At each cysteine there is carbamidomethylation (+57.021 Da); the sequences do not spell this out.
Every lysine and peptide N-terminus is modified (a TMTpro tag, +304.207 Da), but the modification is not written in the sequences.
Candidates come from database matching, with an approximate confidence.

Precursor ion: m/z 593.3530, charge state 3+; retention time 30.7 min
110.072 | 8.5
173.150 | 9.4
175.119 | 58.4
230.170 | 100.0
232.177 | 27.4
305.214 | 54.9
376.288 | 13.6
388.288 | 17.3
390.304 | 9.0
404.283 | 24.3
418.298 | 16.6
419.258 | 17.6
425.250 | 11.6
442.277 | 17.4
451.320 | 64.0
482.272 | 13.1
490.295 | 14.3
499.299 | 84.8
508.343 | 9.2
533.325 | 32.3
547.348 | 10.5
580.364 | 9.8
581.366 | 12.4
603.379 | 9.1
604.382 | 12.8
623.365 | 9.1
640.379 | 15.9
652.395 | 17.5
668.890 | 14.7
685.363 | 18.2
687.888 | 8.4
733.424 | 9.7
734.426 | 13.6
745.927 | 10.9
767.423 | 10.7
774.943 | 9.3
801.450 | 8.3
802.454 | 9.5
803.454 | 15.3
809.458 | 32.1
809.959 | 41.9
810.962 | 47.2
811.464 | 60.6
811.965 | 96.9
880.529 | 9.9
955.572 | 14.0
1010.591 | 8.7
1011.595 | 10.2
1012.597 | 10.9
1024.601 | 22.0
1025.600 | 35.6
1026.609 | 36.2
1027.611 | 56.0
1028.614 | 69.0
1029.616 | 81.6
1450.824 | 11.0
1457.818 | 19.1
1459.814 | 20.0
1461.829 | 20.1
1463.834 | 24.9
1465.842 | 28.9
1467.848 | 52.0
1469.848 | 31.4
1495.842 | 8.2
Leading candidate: VEQKGEGPGLR (confident)
Share of listed intensity explained: 24%; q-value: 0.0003; Order not fixed by the main ion series: Q3-K4, G5-E6, P8-G9
Peak identities: 175.119 -> y1 +R | 442.277 -> y4 +PGL | 499.299 -> y5 +G | 685.363 -> y7 +GE | 623.365 -> y9++ +QK | 687.888 -> y10++ +E | 404.283 -> b1 +V | 533.325 -> b2 +E | 547.348 -> b4++ +QK | 640.379 -> b6++ +GE | 668.890 -> b7++ +G | 745.927 -> b9++ +PG | 425.250 -> y4-NH3 | 482.272 -> y5-NH3 | 376.288 -> a1 | 305.214 -> tag ion

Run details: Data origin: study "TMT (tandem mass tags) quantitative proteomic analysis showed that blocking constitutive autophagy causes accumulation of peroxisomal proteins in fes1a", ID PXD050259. The analysed material came from Arabidopsis thaliana. Sample conditions: material: seedlings; medium: MS solid medium. For digestion, trypsin was used. Fragmentation: HCD; instrument: Q Exactive HF.